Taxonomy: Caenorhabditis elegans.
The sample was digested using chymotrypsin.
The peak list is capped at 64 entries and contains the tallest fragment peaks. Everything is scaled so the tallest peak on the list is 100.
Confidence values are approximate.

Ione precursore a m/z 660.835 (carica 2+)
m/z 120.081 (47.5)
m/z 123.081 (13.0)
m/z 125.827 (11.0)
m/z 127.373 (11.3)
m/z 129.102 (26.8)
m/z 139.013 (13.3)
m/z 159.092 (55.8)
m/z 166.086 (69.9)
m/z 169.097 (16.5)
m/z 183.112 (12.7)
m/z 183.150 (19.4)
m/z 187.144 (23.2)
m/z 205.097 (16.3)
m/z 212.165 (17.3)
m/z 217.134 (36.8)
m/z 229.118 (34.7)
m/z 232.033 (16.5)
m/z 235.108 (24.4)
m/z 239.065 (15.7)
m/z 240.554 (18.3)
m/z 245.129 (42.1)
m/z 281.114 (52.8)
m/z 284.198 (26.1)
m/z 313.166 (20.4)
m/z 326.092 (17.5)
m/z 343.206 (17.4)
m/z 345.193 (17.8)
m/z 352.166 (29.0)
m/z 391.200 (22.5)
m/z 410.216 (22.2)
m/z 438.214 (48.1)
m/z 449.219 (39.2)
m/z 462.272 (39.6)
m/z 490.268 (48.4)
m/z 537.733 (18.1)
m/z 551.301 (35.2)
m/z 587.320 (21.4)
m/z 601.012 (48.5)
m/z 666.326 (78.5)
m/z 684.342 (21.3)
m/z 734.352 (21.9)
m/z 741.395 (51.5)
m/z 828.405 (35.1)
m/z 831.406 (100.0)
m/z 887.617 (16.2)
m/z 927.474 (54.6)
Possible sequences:
#1 KFDVPPGWLDF (prob. 99%)
Modified residues: none
Theoretical neutral mass: 1319.6550 Da
Matched intensity: 52%
Cleavages seen: 7 of 10
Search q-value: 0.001
Species: Caenorhabditis elegans
Matched peaks:
m/z 120.081 (47.5) "imm. F"
m/z 123.081 (13.0) "unknown"
m/z 125.827 (11.0) "unknown"
m/z 127.373 (11.3) "unknown"
m/z 129.102 (26.8) "unknown"
m/z 139.013 (13.3) "unknown"
m/z 159.092 (55.8) "imm. W"
m/z 166.086 (69.9) "y1"
m/z 169.097 (16.5) "unknown"
m/z 183.112 (12.7) "unknown"
m/z 183.150 (19.4) "unknown"
m/z 187.144 (23.2) "unknown"
m/z 205.097 (16.3) "unknown"
m/z 212.165 (17.3) "unknown"
m/z 217.134 (36.8) "unknown"
m/z 229.118 (34.7) "unknown"
m/z 232.033 (16.5) "unknown"
m/z 235.108 (24.4) "unknown"
m/z 239.065 (15.7) "unknown"
m/z 240.554 (18.3) "unknown"
m/z 245.129 (42.1) "unknown"
m/z 281.114 (52.8) "y2"
m/z 284.198 (26.1) "unknown"
m/z 313.166 (20.4) "unknown"
m/z 326.092 (17.5) "unknown"
m/z 343.206 (17.4) "unknown"
m/z 345.193 (17.8) "unknown"
m/z 352.166 (29.0) "unknown"
m/z 391.200 (22.5) "b3"
m/z 410.216 (22.2) "unknown"
m/z 438.214 (48.1) "PPGW internal"
m/z 449.219 (39.2) "unknown"
m/z 462.272 (39.6) "a4"
m/z 490.268 (48.4) "b4"
m/z 537.733 (18.1) "unknown"
m/z 551.301 (35.2) "PPGWL internal"
m/z 587.320 (21.4) "b5"
m/z 601.012 (48.5) "unknown"
m/z 666.326 (78.5) "PPGWLD internal"
m/z 684.342 (21.3) "unknown"
m/z 734.352 (21.9) "y6"
m/z 741.395 (51.5) "b7"
m/z 828.405 (35.1) "unknown"
m/z 831.406 (100.0) "y7"
m/z 887.617 (16.2) "unknown"
m/z 927.474 (54.6) "b8"